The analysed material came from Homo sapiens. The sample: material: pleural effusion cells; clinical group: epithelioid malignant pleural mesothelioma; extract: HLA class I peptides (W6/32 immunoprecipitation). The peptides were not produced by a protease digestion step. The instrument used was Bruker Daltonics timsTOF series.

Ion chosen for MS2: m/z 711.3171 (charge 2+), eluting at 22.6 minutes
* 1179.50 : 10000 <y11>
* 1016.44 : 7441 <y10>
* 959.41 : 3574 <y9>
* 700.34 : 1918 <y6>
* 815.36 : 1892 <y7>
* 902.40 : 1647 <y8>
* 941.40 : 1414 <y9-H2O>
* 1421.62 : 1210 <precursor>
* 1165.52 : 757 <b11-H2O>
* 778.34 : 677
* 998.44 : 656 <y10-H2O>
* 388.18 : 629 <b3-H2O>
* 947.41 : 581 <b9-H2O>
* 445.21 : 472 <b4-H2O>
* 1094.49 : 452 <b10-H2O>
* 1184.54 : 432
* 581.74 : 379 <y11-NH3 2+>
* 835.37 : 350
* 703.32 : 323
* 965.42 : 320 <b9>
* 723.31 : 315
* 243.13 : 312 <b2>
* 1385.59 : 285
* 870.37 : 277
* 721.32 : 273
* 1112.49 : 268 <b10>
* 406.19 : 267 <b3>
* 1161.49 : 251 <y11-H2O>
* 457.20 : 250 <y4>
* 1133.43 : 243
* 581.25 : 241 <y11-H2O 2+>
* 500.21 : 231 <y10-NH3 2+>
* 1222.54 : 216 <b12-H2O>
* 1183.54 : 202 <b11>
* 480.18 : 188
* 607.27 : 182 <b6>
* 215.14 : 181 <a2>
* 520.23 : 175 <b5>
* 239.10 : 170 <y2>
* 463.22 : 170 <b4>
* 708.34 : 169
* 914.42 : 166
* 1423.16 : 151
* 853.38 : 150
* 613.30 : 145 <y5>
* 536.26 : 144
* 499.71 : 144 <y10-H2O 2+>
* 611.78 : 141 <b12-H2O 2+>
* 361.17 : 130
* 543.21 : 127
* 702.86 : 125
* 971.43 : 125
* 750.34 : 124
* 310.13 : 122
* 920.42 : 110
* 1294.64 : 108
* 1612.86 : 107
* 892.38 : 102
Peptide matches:
* EIYGGSDSRFAGY, probability 99%
PTMs: none
Error: -4.4 ppm
Explained intensity: 87%
Bonds covered: 10 of 12
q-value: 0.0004
Source protein: Splicing factor 3B subunit 1 (SF3B1, O75533)
Organism: Homo sapiens
Stretches of unproven order: E1-I2, G12-Y13